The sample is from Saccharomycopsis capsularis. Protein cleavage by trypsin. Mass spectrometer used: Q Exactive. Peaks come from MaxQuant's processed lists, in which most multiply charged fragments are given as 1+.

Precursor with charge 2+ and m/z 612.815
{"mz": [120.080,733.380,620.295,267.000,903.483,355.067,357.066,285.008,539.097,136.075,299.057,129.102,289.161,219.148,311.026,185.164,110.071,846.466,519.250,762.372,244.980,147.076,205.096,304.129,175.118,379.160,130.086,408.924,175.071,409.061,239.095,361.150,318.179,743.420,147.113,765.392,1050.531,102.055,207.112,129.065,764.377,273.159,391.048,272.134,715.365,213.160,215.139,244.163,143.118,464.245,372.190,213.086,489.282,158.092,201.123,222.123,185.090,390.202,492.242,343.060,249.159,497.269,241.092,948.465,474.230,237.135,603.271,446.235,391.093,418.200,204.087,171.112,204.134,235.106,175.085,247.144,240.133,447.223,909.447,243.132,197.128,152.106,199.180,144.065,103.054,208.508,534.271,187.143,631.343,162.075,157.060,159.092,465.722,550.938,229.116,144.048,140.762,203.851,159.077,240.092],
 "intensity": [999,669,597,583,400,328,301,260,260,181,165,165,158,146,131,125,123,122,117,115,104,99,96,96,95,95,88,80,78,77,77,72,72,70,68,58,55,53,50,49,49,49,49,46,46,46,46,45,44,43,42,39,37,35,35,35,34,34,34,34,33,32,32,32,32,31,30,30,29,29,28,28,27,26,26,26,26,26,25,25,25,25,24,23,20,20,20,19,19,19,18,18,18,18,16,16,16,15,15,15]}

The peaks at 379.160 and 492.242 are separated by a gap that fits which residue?
Measured gap 113.082 versus residue mass 113.084: a match to leucine or isoleucine (L/I).

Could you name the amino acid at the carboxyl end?
Arginine (R)

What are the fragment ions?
{"y(1) +R": 175.118, "y(2) +N": 289.161, "y(3) +E": 418.200, "y(4) +T": 519.250, "y(5) +T": 620.295, "y(6) +L": 733.380, "y(7) +L": 846.466, "y(8) +G": 903.483, "b(2) +SS": 175.071, "b(4) +FG": 379.160, "b(5) +L": 492.242, "y(1)-NH3": 158.092, "y(2)-NH3": 272.134, "y(5)-NH3": 603.271, "y(6)-H2O": 715.365, "b(2)-H2O": 157.060, "b(3)-H2O": 304.129, "b(4)-H2O": 361.150, "b(5)-H2O": 474.230, "a(2)": 147.076, "a(5)": 464.245, "GL-CO internal": 143.118, "GL internal": 171.112, "LT-CO internal": 187.143, "LT-H2O internal": 197.128, "FG internal": 205.096, "SF-CO internal": 207.112, "LT internal": 215.139, "SF internal": 235.106, "FGL internal": 318.179, "imm E": 102.055, "imm F": 120.080}

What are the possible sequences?
SSFGLLTTENR (confident)